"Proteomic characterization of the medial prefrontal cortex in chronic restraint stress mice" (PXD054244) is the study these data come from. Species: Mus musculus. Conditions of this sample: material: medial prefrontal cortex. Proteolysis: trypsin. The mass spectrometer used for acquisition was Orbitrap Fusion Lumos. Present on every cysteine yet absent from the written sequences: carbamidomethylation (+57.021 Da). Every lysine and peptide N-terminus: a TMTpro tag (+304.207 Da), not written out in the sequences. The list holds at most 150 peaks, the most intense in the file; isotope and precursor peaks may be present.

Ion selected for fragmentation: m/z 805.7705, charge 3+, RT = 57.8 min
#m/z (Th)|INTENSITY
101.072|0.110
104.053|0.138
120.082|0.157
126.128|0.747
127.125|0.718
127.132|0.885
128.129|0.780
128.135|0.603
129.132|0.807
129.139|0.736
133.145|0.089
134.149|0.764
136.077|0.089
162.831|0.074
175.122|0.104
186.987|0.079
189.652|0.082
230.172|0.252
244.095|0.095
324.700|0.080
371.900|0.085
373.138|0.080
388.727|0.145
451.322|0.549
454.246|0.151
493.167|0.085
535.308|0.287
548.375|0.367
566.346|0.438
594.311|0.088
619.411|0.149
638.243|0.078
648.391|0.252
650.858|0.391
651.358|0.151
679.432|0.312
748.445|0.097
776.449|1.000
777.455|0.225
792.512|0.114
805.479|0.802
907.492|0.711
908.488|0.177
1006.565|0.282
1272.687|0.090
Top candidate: TELQMVQDEASSLLDK - very high, 99%
Modifications: only the fixed ones
Backbone bonds with an ion: 9 of 15
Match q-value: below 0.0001
Observed mass: 2414.290 Da
Fragment assignments: 101.07 = imm(Q) | 104.05 = imm(M) | 126.13 = tag reporter | 127.13 = tag reporter | 127.13 = tag reporter | 128.13 = tag reporter | 128.14 = tag reporter | 129.13 = tag reporter | 129.14 = tag reporter | 133.15 = tag reporter | 134.15 = tag reporter | 244.10 = int. QD | 373.14 = int. QDE | 451.32 = y1 | 535.31 = b2 | 566.35 = y2 | 648.39 = b3 | 679.43 = y3 | 776.45 = b4 | 777.46 = b4 M+1 | 792.51 = y4 | 907.49 = b5 | 908.49 = b5 M+1 | 1006.57 = b6